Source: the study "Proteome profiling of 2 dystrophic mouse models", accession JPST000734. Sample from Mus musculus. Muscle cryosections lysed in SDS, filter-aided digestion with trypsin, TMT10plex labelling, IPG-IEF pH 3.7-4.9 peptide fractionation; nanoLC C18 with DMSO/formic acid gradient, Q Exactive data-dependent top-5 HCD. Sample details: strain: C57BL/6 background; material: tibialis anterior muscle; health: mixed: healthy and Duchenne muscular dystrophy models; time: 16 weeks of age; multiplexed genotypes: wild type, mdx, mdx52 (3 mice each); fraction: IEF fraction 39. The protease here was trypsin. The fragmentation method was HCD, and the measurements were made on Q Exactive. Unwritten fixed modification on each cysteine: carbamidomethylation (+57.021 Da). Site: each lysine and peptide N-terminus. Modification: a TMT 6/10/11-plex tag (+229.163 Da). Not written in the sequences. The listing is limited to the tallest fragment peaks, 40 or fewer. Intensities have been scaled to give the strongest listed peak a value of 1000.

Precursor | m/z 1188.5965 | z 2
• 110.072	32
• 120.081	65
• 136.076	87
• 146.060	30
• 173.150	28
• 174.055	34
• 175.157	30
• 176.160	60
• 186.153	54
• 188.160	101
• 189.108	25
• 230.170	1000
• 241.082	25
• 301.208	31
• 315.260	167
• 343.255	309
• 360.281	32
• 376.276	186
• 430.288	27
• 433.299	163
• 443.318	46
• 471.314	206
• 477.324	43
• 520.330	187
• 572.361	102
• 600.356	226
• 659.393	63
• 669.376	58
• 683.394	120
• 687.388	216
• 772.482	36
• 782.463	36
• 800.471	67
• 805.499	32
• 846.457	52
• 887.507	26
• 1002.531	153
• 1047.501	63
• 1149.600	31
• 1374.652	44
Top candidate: LQESISDFYW[+31.9898]YYSGK (confidence 90%)
Molecular formula: C106[13C]8H160N20[15N]2O33
Calculated monoisotopic mass: 2375.1727 Da
Precursor error: +2.4 ppm
Matched intensity: 86%
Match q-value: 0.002
Order taken from the database: Y9-W10
Annotation:
• 110.072	32 = unassigned
• 120.081	65 = imm F
• 136.076	87 = imm Y
• 146.060	30 = unassigned
• 173.150	28 = unassigned
• 174.055	34 = unassigned
• 175.157	30 = unassigned
• 176.160	60 = unassigned
• 186.153	54 = unassigned
• 188.160	101 = unassigned
• 189.108	25 = unassigned
• 230.170	1000 = tag ion
• 241.082	25 = unassigned
• 301.208	31 = unassigned
• 315.260	167 = a1
• 343.255	309 = b1
• 360.281	32 = unassigned
• 376.276	186 = y1
• 430.288	27 = unassigned
• 433.299	163 = y2
• 443.318	46 = a2
• 471.314	206 = b2
• 477.324	43 = unassigned
• 520.330	187 = y3
• 572.361	102 = a3
• 600.356	226 = b3
• 659.393	63 = a4
• 669.376	58 = b4-H2O
• 683.394	120 = y4
• 687.388	216 = b4
• 772.482	36 = a5
• 782.463	36 = b5-H2O
• 800.471	67 = b5
• 805.499	32 = unassigned
• 846.457	52 = y5
• 887.507	26 = b6
• 1002.531	153 = b7
• 1047.501	63 = y6-NH3
• 1149.600	31 = b8
• 1374.652	44 = y8